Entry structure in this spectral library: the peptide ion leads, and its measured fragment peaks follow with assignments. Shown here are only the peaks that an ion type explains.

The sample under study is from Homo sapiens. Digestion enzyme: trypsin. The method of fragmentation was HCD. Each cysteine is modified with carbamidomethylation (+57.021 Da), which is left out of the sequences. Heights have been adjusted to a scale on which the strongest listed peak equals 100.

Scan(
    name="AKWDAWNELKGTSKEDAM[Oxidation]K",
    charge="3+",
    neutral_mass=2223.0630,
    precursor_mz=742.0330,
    peakList={
    129.103: (100, "y1-H2O"),
    147.113: (3, "y1"),
    159.092: (7, "imm(W)"),
    200.140: (29, "b2"),
    294.150: (4, "y2"),
    365.186: (7, "y3"),
    373.151: (4, "internal-WDA"),
    386.220: (8, "b3"),
    491.732: (3, "y9^2"),
    501.249: (3, "b4"),
    555.777: (3, "y10^2"),
    609.255: (3, "y5"),
    612.321: (3, "y11^2"),
    675.653: (3, "y17^3"),
    718.353: (12, "y18^3"),
    720.698: (15, "p-CH4SO^3"),
    733.862: (3, "y13^2"),
    736.028: (4, "p-H2O^3"),
    736.360: (7, "p-NH3^3"),
    824.380: (3, "y7"),
    826.904: (6, "y14^2"),
    830.420: (3, "y15-CH4SO^2"),
    862.423: (13, "y15^2"),
    887.938: (8, "y16-CH4SO^2"),
    888.440: (10, "y16-CH4SO^2+i"),
    918.457: (5, "y9-CH4SO"),
    919.937: (21, "y16^2"),
    980.977: (23, "y17-CH4SO^2"),
    982.458: (15, "y9"),
    1001.451: (5, "b8"),
    1004.469: (9, "y17-NH3^2"),
    1012.976: (62, "y17^2"),
    1110.547: (7, "y10"),
    1114.529: (3, "b9")
}
)
Conf.: 99%

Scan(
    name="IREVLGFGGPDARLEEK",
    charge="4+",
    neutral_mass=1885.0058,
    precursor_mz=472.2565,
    peakList={
    120.081: (100, "imm(F)"),
    129.102: (49, "y1-H2O"),
    130.086: (30, "y1-NH3"),
    147.112: (38, "y1"),
    187.070: (8, "internal-DA"),
    258.144: (27, "y2-H2O"),
    276.154: (8, "y2"),
    373.215: (12, "y6^2"),
    470.306: (10, "a4"),
    479.249: (9, "y8^2"),
    479.751: (11, "y8^2+i"),
    498.297: (47, "b4"),
    507.764: (24, "y9^2"),
    536.274: (100, "y10^2"),
    609.806: (21, "y11^2"),
    611.388: (12, "b5"),
    638.312: (35, "y12^2"),
    656.367: (10, "y5-H2O"),
    668.405: (53, "b6"),
    674.384: (59, "y5")
}
)
Conf.: 99%

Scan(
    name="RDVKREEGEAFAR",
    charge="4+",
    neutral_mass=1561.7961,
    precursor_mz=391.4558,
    peakList={
    120.081: (30, "imm(F)"),
    175.119: (20, "y1"),
    187.071: (3, "internal-EG"),
    191.118: (8, "internal-AF-CO"),
    197.116: (7, "y3^2"),
    219.113: (5, "internal-AF"),
    229.130: (5, "y2-NH3"),
    232.634: (3, "y4^2"),
    246.156: (58, "y2"),
    255.109: (7, "b2-NH3"),
    272.135: (100, "b2"),
    367.188: (4, "b9^3"),
    371.203: (4, "b3"),
    376.196: (3, "y3-NH3"),
    393.224: (66, "y3"),
    431.230: (23, "y11^3"),
    457.244: (3, "b7^2"),
    464.262: (46, "y4"),
    485.757: (8, "b8^2"),
    523.753: (3, "y9-H2O^2"),
    532.760: (6, "y9^2"),
    541.766: (3, "b9-NH3^2"),
    550.278: (35, "b9^2"),
    575.294: (3, "y5-H2O"),
    585.797: (18, "b10^2"),
    593.303: (3, "y5"),
    596.807: (7, "y10^2"),
    650.327: (3, "y6")
}
)
Conf.: 99%

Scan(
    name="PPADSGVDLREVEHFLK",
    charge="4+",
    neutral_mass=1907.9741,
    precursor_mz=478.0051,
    peakList={
    110.072: (70, "imm(H)"),
    120.082: (65, "imm(F)"),
    129.103: (49, "y1-H2O"),
    130.087: (39, "y1-NH3"),
    147.113: (60, "y1"),
    260.199: (25, "y2"),
    284.125: (19, "internal-PAD"),
    381.178: (26, "b4"),
    390.894: (100, "y9^3"),
    407.268: (34, "y3"),
    453.740: (26, "y16^4"),
    453.990: (24, "y16^4+i"),
    525.233: (25, "b6"),
    569.281: (17, "b11^2"),
    585.838: (32, "y9^2"),
    586.338: (34, "y9^2+i"),
    604.652: (24, "y16^3"),
    643.354: (44, "y10^2"),
    683.337: (21, "b13^2"),
    683.844: (28, "b13^2+i"),
    721.393: (15, "y12^2"),
    739.328: (32, "b8"),
    764.916: (18, "y13^2"),
    765.418: (23, "y13^2+i"),
    822.421: (16, "y14^2"),
    822.927: (23, "y14^2+i"),
    857.941: (18, "y15^2")
}
)
Conf.: 99%